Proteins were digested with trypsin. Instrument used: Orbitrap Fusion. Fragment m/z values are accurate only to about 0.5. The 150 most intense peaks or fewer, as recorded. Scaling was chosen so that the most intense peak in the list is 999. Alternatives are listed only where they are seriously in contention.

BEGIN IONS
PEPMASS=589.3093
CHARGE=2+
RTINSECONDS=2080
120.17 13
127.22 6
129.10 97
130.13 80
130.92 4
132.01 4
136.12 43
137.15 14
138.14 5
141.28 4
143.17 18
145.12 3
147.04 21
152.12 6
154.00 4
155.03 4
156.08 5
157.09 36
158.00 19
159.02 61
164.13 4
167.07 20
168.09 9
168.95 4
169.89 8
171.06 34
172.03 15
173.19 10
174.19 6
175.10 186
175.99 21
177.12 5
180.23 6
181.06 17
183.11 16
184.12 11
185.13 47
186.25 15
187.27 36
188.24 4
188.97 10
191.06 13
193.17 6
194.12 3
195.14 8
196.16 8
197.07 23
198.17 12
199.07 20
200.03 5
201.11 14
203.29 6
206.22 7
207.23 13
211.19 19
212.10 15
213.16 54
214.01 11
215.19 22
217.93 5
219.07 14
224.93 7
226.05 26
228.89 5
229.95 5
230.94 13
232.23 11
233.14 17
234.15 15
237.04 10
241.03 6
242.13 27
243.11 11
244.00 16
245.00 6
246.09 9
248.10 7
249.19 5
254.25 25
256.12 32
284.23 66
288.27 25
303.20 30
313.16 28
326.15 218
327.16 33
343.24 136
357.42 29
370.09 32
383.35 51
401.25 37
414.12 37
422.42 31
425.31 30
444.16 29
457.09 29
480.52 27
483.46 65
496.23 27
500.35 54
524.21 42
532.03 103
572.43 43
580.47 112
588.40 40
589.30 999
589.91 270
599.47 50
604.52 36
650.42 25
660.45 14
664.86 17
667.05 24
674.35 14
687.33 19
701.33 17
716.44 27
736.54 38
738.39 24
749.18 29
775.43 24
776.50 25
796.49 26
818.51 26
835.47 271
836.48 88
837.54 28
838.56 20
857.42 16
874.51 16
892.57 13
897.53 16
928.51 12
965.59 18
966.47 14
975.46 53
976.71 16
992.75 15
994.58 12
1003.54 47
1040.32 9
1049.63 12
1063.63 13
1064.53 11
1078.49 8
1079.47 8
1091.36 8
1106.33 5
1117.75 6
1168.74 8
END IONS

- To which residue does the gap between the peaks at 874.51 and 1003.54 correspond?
  Gap of 129.03 observed, consistent with residue mass 129.04 for glutamate (E).

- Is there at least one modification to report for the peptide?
  None to report.

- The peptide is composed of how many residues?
  Residue count: 9.

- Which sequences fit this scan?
  WRPYLTGER
Estimated probability: 99%

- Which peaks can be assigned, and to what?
  - 136.12: imm(Y)
- 157.09: y1-18
- 175.10: y1
- 288.27: y5^2
- 326.15: b2-17
- 343.24: b2
- 444.16: y4-18
- 580.47: parent-18^2
- 716.44: b5
- 738.39: y6
- 818.51: y7-17
- 835.47: y7
- 836.48: y7 isotope
- 857.42: b7-17
- 874.51: b7
- 1003.54: b8